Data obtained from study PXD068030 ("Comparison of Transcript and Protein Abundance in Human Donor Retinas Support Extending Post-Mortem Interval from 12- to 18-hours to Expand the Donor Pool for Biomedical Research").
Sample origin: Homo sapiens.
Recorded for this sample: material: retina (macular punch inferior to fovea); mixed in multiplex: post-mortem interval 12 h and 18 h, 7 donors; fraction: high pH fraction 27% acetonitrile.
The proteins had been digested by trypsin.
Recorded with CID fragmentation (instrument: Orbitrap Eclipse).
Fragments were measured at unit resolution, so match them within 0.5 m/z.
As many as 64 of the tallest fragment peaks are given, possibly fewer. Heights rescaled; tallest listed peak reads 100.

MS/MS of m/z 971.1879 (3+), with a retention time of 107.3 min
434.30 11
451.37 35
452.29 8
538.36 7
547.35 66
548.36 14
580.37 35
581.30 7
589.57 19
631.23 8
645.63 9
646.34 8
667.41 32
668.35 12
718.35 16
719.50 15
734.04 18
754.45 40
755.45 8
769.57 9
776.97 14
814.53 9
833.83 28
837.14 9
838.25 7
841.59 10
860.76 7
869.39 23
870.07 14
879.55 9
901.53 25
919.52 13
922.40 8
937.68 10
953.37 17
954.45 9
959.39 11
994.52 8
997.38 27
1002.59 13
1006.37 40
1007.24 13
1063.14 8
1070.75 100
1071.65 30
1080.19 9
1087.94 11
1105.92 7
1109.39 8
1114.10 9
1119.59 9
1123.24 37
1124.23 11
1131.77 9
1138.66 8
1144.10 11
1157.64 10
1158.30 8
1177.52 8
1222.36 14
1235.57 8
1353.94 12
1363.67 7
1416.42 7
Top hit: (+304.21)-ELPPPPLELFDLDETFSSEK(+304.21)
P(correct): 0.99
Modifications: a TMTpro tag on the N-terminus and a TMTpro tag on K20
Molecular formula: C122[13C]14H209N23[15N]4O42
Share of listed intensity explained: 53%
Bonds covered: 10 of 19
Organism: Homo sapiens
Neutral mass: 2910.542 Da
Interpreted peaks:
| m/z | ion |
|---|---|
| 1070.75 | b16-H2O++ |
| 547.35 | b2 |
| 1006.37 | b15++ |
| 754.45 | y4 |
| 1123.24 | b17++ |
| 451.37 | y1 |
| 580.37 | y2 |
| 667.41 | y3 |
| 833.83 | b12++ |
| 901.53 | y5 |
| 548.36 | b2 M+1 |
| 1222.36 | b19-H2O++ |
| 776.97 | b11++ |
| 1002.59 | y6 |
| 668.35 | y3 M+1 |
| 434.30 | b1 |
| 1157.64 | b18-H2O++ |
| 1114.10 | b17-H2O++ |
| 755.45 | y4 M+1 |
| 452.29 | y1 M+1 |
| 581.30 | y2 M+1 |